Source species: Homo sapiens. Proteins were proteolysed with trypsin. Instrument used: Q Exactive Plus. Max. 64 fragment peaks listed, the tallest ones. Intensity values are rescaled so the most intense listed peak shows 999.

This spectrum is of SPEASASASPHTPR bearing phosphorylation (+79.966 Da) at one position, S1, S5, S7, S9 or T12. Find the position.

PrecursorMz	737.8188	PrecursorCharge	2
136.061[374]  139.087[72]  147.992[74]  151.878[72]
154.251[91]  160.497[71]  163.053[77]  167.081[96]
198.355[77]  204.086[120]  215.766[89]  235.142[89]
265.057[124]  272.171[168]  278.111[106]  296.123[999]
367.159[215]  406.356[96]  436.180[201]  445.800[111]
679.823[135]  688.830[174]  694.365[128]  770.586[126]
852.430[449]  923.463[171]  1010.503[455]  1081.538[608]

On the basis of b2 at 265.057, y10 at 1010.503 and y11 at 1081.538, the site that fits is S1, not S5. Putting the modification on S1 matches y8 at 852.430, y10 at 1010.503 and y11 at 1081.538; putting it on S7 does not. y8 at 852.430, y10 at 1010.503 and y11 at 1081.538 will fit S1 but will not fit S9. The modification is located at S1, i.e. S(ph)PEASASASPHTPR.

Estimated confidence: near certain, 99%
Explained peaks: 296.123 (b3-H3PO4); 1081.538 (y11); 1010.503 (y10); 852.430 (y8); 367.159 (b4-H3PO4); 688.830 (parent-H3PO4(2+)); 923.463 (y9); 272.171 (y2); 694.365 (y6); 265.057 (b2); 167.081 (b2-H3PO4)